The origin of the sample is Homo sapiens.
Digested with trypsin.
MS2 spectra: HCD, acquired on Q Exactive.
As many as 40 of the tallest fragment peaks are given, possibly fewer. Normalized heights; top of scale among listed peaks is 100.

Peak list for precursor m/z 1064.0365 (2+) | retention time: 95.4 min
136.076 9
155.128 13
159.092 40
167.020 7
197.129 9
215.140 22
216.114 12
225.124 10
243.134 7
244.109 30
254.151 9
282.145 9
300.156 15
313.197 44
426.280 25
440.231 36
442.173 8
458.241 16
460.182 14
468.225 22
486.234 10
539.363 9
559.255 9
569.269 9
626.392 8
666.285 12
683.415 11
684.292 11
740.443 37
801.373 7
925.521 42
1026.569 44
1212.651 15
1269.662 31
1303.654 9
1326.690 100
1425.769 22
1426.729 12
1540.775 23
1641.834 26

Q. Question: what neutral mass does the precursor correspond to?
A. Using (m/z − 1.00728) × 2, the mass is 2126.058 Da.

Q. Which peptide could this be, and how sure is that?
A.
#1 EIGWTDVGGWTGQGGSILGTK[Label:13C(6)15N(2)] - 0.99

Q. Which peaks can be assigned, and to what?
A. 155.13: y1 | 313.20: y3 | 426.28: y4 | 539.36: y5 | 626.39: y6 | 683.42: y7 | 740.44: y8 | 925.52: y10 | 1026.57: y11 | 1212.65: y12 | 1269.66: y13 | 1326.69: y14 | 1425.77: y15 | 1540.78: y16 | 1641.83: y17 | 243.13: b2 | 300.16: b3 | 486.23: b4 | 801.37: b7 | 225.12: b2-18 | 282.15: b3-18 | 468.23: b4-18 | 569.27: b5-18 | 684.29: b6-18 | 215.14: a2 | 458.24: a4 | 216.11: internal GW-28 | 244.11: internal GW | 460.18: internal GWTD | 159.09: immonium W

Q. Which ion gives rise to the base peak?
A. Peak m/z 1326.690 -> y14: the last 14 residues (GGWTGQGGSILGTK), charge 1+.

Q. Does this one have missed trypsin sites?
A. Zero.

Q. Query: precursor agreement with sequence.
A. Expected m/z 1064.0335; deviation +2.9 ppm.